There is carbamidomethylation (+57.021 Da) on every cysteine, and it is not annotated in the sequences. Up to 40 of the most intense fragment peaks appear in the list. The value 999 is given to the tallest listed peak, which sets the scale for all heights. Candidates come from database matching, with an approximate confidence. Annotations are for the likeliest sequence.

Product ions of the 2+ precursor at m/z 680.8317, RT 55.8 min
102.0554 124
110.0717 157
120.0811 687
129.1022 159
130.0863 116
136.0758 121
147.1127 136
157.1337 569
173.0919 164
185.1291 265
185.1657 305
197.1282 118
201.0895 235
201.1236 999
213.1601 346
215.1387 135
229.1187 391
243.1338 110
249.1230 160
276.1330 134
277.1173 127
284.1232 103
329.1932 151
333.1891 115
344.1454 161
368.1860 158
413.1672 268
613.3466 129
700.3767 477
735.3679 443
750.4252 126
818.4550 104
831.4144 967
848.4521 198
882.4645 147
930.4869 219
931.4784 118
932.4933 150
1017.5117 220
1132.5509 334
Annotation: 329.1932 [y3]; 613.3466 [y6]; 700.3767 [y7]; 831.4144 [y8]; 930.4869 [y9]; 1017.5117 [y10]; 1132.5509 [y11]; 229.1187 [b2]; 344.1454 [b3]; 413.1672 [b4-H2O]; 201.1236 [a2]
Proposed peptide: DIDSVMSNGLGPR
Probability: 99%
Theoretical neutral mass: 1359.6453 Da; Precursor mass error: +2.6 ppm; Matched intensity: 43%; Source protein: L-gulonate 3-dehydrogenase (Had1, Q9VXI1); Order not shown by the fragments: D1-I2, N8-L10, G11-R13

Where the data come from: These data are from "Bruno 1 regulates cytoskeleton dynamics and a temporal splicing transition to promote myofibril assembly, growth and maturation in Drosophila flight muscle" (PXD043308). Organism of origin: Drosophila melanogaster. Experimental condition: material: flight muscle. Proteolysis was carried out with trypsin. The spectra come from Q Exactive HF, and fragmentation was by HCD.